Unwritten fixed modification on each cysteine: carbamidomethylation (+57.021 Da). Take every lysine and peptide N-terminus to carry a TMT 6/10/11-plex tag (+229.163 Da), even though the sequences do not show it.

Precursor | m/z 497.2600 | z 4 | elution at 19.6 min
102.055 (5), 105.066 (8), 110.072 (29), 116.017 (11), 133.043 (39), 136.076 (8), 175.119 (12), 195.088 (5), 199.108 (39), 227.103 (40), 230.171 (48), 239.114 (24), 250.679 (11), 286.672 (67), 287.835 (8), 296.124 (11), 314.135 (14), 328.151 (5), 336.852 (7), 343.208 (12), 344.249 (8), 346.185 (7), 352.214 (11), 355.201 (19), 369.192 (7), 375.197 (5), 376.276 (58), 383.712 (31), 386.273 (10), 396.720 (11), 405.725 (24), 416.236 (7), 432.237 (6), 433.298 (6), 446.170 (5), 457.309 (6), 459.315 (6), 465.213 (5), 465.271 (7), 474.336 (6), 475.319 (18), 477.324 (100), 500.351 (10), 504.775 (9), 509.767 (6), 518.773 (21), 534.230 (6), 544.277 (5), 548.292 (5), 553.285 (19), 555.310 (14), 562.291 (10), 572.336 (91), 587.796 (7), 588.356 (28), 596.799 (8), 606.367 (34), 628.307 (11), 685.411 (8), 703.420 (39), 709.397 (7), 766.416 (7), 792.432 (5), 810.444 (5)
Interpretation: RAN[+0.9840]HTPESCPETK
Posterior probability: 99%
Modified residues: deamidation on N3 | Chemical formula: C77[13C]8H138N22[15N]2O28S | Mass error: +3.4 ppm | Backbone bonds with an ion: 11 of 12 | Protein match: Titin (Ttn, A2ASS6) | Location: 18950-18962 | Organism: Mus musculus | Measured neutral mass: 1985.011 Da
Annotated peaks: y1 (376.276) | y2 (477.324) | y3 (606.367) | y4 (703.420) | y4^2 (352.214) | b1 (386.273) | b2 (457.309) | b3 (572.336) | b3^2 (286.672) | b4 (709.397) | b4^2 (355.201) | b5 (810.444) | b5^2 (405.725) | b7^2 (518.773) | b7^3 (346.185) | b8^2 (562.291) | b8^3 (375.197) | y2-18 (459.315) | y3-18 (588.356) | y4-18 (685.411) | y4-18^2 (343.208) | b3-17 (555.310) | b5-18 (792.432) | b5-18^2 (396.720) | b7-18^2 (509.767) | b8-18^2 (553.285) | int. TP (199.108) | int. PE (227.103) | int. HT (239.114) | int. PES-18 (296.124) | int. PES (314.135) | int. TPE (328.151) | int. HTPE (465.213) | Imm-E (102.055) | Imm-H (110.072) | Imm-C(cam) (133.043) | intact tag (230.171)

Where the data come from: Organism: Mus musculus. Sample details: material: skeletal muscle. Protease used: trypsin. Spectra were acquired on Q Exactive HF.